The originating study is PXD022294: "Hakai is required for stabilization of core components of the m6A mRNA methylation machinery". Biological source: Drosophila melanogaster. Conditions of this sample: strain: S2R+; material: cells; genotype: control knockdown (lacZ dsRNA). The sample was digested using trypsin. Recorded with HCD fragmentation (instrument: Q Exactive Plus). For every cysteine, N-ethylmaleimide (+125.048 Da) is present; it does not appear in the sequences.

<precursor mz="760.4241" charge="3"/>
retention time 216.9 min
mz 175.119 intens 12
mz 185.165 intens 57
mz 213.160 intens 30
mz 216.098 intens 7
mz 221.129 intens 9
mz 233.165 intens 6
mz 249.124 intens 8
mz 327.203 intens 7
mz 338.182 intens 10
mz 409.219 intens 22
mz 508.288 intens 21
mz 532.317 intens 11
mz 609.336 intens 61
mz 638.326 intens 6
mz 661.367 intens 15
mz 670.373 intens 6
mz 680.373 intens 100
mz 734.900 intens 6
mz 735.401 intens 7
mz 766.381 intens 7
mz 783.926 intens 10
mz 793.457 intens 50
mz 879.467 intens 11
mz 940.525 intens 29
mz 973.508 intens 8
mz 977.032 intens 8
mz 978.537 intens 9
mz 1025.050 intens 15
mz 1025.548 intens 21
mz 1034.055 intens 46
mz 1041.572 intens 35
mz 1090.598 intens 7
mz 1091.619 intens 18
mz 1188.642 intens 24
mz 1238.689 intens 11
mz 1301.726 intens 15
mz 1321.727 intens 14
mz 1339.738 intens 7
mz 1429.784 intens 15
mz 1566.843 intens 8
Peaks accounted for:
mz,ion
175.119,y1 +R
338.182,y2 +Y
409.219,y3 +A
508.288,y4 +V
609.336,y5 +T
680.373,y6 +A
793.457,y7 +L
940.525,y8 +F
1041.572,y9 +T
1188.642,y10 +F
1301.726,y11 +L
1429.784,y12 +Q
1566.843,y13 +H
783.926,y13++
977.032,y17++
1034.055,y18++ +N
1090.598,y19++ +L
213.160,b2 +VL
327.203,b3 +N
978.537,b9
1091.619,b10 +L
1238.689,b11 +F
1339.738,b12 +T
670.373,b12++
1025.050,y18-H2O++
1025.548,y18-NH3++
1321.727,b12-H2O
661.367,b12-H2O++
734.900,b13-H2O++
185.165,a2
216.098,internal-NT
221.129,internal-FT-CO
249.124,internal-FT
735.401,b13-H2O++ M+1
Plausible peptides:
* VLNTATLHQLFTFLATVAYR | very high
Calculated monoisotopic mass: 2278.2474 Da
Error: +1.4 ppm
Matched intensity: 94%
Bonds covered: 16 of 19
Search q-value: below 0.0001
Protein: Protein purity of essence (poe, Q9VLT5)
Organism: Drosophila melanogaster
Neutral mass: 2278.250 Da